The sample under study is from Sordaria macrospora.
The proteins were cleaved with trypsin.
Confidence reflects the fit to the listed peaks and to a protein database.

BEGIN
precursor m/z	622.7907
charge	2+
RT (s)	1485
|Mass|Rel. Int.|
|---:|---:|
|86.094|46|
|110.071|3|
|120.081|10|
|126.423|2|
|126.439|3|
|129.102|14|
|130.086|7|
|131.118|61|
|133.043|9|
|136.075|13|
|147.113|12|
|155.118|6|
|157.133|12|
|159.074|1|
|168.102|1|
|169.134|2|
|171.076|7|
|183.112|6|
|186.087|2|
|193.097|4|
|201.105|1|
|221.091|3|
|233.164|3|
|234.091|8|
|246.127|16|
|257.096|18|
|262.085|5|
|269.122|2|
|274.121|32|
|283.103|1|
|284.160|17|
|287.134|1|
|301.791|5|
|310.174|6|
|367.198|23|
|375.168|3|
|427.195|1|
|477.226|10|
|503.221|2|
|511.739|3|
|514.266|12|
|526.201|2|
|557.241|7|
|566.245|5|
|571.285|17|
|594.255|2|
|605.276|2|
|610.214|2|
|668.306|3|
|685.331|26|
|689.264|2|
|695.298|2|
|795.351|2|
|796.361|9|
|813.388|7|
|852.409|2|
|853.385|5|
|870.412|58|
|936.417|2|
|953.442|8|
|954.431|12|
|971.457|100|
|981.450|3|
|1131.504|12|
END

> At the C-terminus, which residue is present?
Lysine, symbol K.

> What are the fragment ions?
ion	m/z
y1 +K	147.113
y2 +Y	310.174
y3 +G	367.198
y4 +F	514.266
y5 +G	571.285
y6 +N	685.331
y7 +Q	813.388
y8 +G	870.412
y9 +T	971.457
y10++ +C[Carbamidomethyl]	566.245
b2 +LC[Carbamidomethyl]	274.121
b3 +T	375.168
y1-H2O	129.102
y1-NH3	130.086
y6-NH3	668.306
y7-NH3	796.361
y8-NH3	853.385
y8-NH3++	427.195
y9-H2O	953.442
y9-NH3	954.431
y9-H2O++	477.226
y10-H2O++	557.241
a2	246.127
internal TG	159.074
internal GQ	186.087
internal GY-CO	193.097
internal GY	221.091
internal C[Carbamidomethyl]T-CO	234.091
internal C[Carbamidomethyl]T	262.085
internal TGQ-H2O	269.122
internal TGQ	287.134
imm(F)	120.081
imm(C(cam))	133.043
imm(Y)	136.075

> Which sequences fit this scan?
LC[Carbamidomethyl]TGQNGFGYK [0.99]

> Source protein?
Peptidyl-prolyl cis-trans isomerase (SMACR_01404, A0A8S8ZUD7), residues 94 to 104.